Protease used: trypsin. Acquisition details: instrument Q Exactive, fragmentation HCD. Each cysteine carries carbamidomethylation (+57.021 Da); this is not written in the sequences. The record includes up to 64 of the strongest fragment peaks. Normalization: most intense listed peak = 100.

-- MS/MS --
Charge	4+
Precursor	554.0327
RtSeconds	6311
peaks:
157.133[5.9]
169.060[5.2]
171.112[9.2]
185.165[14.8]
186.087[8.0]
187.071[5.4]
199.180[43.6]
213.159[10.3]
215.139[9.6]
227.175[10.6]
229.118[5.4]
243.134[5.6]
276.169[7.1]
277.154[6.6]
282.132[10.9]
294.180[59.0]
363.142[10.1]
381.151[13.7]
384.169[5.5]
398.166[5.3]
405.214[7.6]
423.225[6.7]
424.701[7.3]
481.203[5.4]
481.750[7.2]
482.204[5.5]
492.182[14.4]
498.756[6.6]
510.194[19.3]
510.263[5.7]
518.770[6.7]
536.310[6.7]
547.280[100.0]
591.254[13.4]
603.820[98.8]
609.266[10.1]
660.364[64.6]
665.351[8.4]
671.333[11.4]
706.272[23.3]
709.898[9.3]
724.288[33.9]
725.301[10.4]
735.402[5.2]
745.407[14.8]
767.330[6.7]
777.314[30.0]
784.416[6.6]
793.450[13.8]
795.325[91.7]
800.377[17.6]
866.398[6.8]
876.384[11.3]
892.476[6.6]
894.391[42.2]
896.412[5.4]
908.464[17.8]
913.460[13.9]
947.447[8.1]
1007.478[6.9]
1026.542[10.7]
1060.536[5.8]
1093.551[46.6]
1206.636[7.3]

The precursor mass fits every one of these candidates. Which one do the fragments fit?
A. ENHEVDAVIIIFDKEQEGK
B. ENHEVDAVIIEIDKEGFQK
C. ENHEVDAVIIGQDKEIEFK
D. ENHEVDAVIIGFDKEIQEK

C

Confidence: 99%
Peak assignments: 547.280 (y9^2+), 603.820 (y10^2+), 795.325 (b7), 660.364 (y11^2+), 294.180 (y2), 1093.551 (y9), 199.180 (internal-II-CO), 894.391 (b8), 724.288 (b6), 777.314 (b7-H2O), 706.272 (b6-H2O), 510.194 (b4), 908.464 (y7), 185.165 (internal-VI-CO), 492.182 (b4-H2O), 793.450 (y6), 381.151 (b3), 591.254 (b5-H2O), 876.384 (b8-H2O), 227.175 (internal-II), 213.159 (internal-VI), 609.266 (b5), 363.142 (b3-H2O), 215.139 (internal-EI-CO), 709.898 (y12^2+), 171.112 (internal-AV), 665.351 (y5), 186.087 (internal-GQ), 405.214 (y3-H2O), 1206.636 (y10), 276.169 (y2-H2O), 1007.478 (b9), 866.398 (a8), 536.310 (y4), 767.330 (a7), 518.770 (y8^2+), 423.225 (y3), 277.154 (y2-NH3), 243.134 (internal-EI), 187.071 (internal-DA), 229.118 (internal-EV), 481.203 (internal-HEVD), 398.166 (b7^2+)